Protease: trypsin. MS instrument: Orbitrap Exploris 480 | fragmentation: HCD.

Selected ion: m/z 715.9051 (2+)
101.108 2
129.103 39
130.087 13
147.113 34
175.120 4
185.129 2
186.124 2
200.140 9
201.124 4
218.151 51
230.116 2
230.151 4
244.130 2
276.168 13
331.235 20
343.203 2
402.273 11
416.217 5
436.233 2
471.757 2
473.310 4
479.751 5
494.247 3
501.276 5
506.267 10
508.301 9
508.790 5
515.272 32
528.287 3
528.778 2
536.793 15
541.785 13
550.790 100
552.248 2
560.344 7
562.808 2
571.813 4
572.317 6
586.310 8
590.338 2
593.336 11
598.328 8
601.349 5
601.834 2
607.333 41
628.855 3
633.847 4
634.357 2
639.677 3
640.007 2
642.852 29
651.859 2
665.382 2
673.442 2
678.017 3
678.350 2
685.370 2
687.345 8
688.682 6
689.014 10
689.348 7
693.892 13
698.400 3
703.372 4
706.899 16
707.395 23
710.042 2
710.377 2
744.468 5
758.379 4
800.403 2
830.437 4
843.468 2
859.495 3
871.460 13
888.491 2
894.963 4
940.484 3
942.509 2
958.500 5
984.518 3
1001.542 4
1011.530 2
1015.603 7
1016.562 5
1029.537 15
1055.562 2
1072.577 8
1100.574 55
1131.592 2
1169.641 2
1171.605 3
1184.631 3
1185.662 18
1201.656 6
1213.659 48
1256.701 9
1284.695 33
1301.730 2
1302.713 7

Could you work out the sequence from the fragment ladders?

At charge 2+, a precursor m/z of 715.9051 gives a neutral mass of 1429.796 Da.

y-ion ladder, read starting at the C-terminus, from H2O plus a proton (19.018):
y1 147.113: +128.095 = K
y2 218.151: +71.038 = A
y3 331.235: +113.084 = L/I
y4 402.273: +71.038 = A
y5 473.310: +71.037 = A
y6 560.344: +87.034 = S
y8 744.468: +184.124 = perhaps A + L/I (order unknown)
y9 859.495: +115.027 = D
y10 1015.603: +156.108 = R
y12 1201.656: +186.053 = perhaps A + D, or E + G (order unknown)
Subtract the last y ion from the whole peptide (MH+): 229.15 = perhaps K + T (order unknown)

For the b series, read from the N-terminus and start from a proton (1.007):
b2 230.151: +229.144 = perhaps K + T (order unknown)
b 416.217: +186.066 = perhaps W, or A + D, or E + G (order unknown)
b 572.317: +156.100 = R
b 687.345: +115.028 = D
b 758.379: +71.034 = A
b 871.460: +113.081 = L/I
b 958.500: +87.040 = S
b 1029.537: +71.037 = A
b 1100.574: +71.037 = A
b 1213.659: +113.085 = L/I
b 1284.695: +71.036 = A
Remainder from the last b ion to MH+ minus water: 128.10 = K

Sequence with mass gaps: [229.144 Da][186.066 Da]RDALSAALAK. L = Leu or Ile.

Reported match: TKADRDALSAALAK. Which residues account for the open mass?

Gap 229.144 -> TK (229.143)
Gap 186.066 -> AD (186.064)
Total: 1429.789 Da calculated, 1429.796 Da from the precursor.

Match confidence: 0.99
What each peak is:
147.11: y1 +K
218.15: y2 +A
331.24: y3 +L
402.27: y4 +A
473.31: y5 +A
560.34: y6 +S
744.47: y8 +AL
859.50: y9 +D
1015.60: y10 +R
508.30: y10++
1201.66: y12 +AD
665.38: y13++ +K
230.15: b2 +TK
416.22: b4 +AD
572.32: b5 +R
687.35: b6 +D
758.38: b7 +A
871.46: b8 +L
436.23: b8++
958.50: b9 +S
479.75: b9++
1029.54: b10 +A
515.27: b10++
1100.57: b11 +A
550.79: b11++
1213.66: b12 +L
607.33: b12++
1284.70: b13 +A
642.85: b13++
129.10: y1-H2O
130.09: y1-NH3
200.14: y2-H2O
201.12: y2-NH3
1184.63: y12-NH3
940.48: b9-H2O
1011.53: b10-H2O
506.27: b10-H2O++
541.79: b11-H2O++
598.33: b12-H2O++
633.85: b13-H2O++
843.47: a8
1001.54: a10
1072.58: a11
1185.66: a12
1256.70: a13
706.90: precursor-H2O++
707.40: precursor-NH3++
185.13: internal-AL
230.12: internal-SAA
101.11: imm K